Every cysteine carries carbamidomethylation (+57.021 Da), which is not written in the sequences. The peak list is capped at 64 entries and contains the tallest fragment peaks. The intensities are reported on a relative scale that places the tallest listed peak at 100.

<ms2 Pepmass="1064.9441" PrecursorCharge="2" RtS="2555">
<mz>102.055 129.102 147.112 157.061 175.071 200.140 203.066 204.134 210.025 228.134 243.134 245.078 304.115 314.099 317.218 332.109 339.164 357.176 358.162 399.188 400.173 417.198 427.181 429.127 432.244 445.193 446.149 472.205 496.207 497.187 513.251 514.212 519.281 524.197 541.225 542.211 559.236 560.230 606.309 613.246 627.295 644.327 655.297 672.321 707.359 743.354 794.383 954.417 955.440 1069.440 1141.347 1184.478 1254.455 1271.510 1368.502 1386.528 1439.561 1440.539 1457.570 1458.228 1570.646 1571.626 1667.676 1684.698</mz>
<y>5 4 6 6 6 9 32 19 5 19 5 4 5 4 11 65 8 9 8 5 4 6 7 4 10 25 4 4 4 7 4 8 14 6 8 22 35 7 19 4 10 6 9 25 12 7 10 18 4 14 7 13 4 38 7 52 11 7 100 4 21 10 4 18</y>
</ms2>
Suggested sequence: SDELNIADSDDCSTSSDLGK
Estimated confidence: 0.99
Mods: only the fixed ones; Molecular formula: C82H133N23O41S; Theoretical neutral mass: 2127.8750 Da; Explained intensity: 86%; Bonds covered: 18 of 19; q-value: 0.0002; Residues the ladder does not order: S1-D2
Interpreted peaks: {"102.055": "imm(E)", "129.102": "y(1)-18", "147.112": "y(1)", "175.071": "a(2)", "200.140": "LN-28 internal", "203.066": "b(2)", "204.134": "y(2)", "228.134": "LN internal", "243.134": "EL internal", "245.078": "DE internal", "304.115": "a(3)", "314.099": "b(3)-18", "317.218": "y(3)", "332.109": "b(3)", "339.164": "ELN-18 internal", "357.176": "ELN internal", "358.162": "DEL internal", "417.198": "a(4)", "427.181": "b(4)-18", "432.244": "y(4)", "445.193": "b(4)", "472.205": "DELN internal", "519.281": "y(5)", "541.225": "b(5)-18", "542.211": "b(5)-17", "559.236": "b(5)", "606.309": "y(6)", "644.327": "a(6)", "655.297": "b(6)-17", "672.321": "b(6)", "707.359": "y(7)", "743.354": "b(7)", "794.383": "y(8)", "954.417": "y(9)", "1069.440": "y(10)", "1184.478": "y(11)", "1271.510": "y(12)", "1386.528": "y(13)", "1439.561": "y(14)-18", "1440.539": "y(14)-17", "1457.570": "y(14)", "1570.646": "y(15)", "1667.676": "y(16)-17", "1684.698": "y(16)"}

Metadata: The peptides come from proteins digested with trypsin. Which instrument and fragmentation? Q Exactive and HCD.